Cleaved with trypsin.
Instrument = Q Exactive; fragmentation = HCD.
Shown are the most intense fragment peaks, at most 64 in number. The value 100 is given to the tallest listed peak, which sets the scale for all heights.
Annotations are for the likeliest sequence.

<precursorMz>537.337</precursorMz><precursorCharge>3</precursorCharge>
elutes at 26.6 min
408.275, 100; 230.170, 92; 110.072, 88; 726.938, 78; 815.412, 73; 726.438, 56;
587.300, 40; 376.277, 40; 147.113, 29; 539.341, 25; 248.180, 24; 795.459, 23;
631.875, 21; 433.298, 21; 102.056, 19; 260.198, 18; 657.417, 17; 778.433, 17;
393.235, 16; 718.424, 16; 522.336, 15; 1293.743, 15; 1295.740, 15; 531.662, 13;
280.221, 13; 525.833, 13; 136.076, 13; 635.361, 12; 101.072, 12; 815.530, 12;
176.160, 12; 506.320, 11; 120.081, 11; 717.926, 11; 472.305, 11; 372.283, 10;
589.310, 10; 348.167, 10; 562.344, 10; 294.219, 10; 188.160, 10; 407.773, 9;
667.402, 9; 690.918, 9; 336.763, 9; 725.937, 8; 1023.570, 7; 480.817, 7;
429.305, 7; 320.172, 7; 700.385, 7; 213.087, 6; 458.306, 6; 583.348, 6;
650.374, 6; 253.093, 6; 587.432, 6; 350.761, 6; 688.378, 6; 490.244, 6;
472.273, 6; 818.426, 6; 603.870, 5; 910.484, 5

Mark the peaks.
376.28: y1; 539.34: y2; 667.40: y3; 795.46: y4; 910.48: y5; 1023.57: y6; 587.43: b1; 294.22: b1++; 350.76: b2++; 408.28: b3++; 472.31: b4++; 650.37: y3-NH3; 778.43: y4-NH3; 531.66: p-NH3+++; 101.07: imm(Q); 136.08: imm(Y); 230.17: tag ion

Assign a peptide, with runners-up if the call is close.
[+229.1629]-K[+229.1629]LDQQYK[+229.1629] 99%

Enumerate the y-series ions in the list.
y1, y2, y3, y4, y5 and y6.

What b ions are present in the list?
b1, b2, b3 and b4.

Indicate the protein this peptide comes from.
Sin3 histone deacetylase corepressor complex component SDS3 (SUDS3, Q9H7L9), residues 101 to 107.